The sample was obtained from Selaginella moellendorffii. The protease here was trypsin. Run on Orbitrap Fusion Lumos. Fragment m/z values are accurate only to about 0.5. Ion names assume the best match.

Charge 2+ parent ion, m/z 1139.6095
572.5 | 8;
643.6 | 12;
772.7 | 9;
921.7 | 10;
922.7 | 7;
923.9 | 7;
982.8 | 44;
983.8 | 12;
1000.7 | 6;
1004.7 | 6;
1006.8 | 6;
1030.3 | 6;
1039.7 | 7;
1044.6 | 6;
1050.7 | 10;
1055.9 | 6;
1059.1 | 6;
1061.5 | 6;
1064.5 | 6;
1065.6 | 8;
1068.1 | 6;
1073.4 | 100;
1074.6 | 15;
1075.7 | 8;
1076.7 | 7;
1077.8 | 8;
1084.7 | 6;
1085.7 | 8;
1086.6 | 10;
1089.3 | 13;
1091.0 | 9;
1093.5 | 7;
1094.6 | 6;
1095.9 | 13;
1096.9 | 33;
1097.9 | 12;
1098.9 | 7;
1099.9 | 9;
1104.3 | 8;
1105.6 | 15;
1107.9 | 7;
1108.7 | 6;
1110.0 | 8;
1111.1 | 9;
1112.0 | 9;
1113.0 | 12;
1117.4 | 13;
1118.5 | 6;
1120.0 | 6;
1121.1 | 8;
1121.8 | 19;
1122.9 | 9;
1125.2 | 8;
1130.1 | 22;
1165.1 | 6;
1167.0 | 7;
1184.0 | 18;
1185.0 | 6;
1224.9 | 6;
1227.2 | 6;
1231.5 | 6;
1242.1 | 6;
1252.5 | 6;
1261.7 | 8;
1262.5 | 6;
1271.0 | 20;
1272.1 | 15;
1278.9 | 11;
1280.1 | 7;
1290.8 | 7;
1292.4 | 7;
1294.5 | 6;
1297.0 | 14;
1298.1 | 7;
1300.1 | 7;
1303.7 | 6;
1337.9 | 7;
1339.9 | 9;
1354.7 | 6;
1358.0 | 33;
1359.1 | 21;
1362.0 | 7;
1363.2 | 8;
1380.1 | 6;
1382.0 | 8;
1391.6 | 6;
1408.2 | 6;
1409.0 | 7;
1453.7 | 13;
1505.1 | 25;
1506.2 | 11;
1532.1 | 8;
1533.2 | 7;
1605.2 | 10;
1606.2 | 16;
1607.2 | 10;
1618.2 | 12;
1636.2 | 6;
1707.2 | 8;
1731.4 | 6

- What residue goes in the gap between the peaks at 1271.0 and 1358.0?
  Between the peaks lies a gap of 87.0, matching serine (S), for which the residue mass is 87.0.

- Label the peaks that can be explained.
  572.5: y5; 772.7: y7; 982.8: y9; 1096.9: y10; 1184.0: y11; 1271.0: y12; 1358.0: y13; 1505.1: y14; 921.7: b8; 1095.9: b10; 1297.0: b12; 1636.2: b15; 1707.2: b16; 1077.8: b10-18; 1278.9: b12-18; 643.6: b6-18 or y6; 1618.2: y15 or b15-18; 922.7: b8 isotope; 983.8: y9 isotope; 1097.9: y10 isotope; 1185.0: y11 isotope; 1272.1: y12 isotope; 1280.1: b12-18 isotope; 1298.1: b12 isotope; 1359.1: y13 isotope; 1506.2: y14 isotope

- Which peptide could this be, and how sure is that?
  LESAFLLFSSSNPLEAGNLIR (confidence 0.99)

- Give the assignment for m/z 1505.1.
  The signal at m/z 1505.1 is annotated y14: the last 14 residues (FSSSNPLEAGNLIR), charge 1+.

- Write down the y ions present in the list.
  y5, y7, y9, y10, y11, y12, y13 and y14.

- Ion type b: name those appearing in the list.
  b8, b10, b12, b15 and b16.

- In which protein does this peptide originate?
  Uncharacterized protein (SELMODRAFT_438781, D8QZE2), residues 93 to 113 (not unique: other genes encoding it, 1).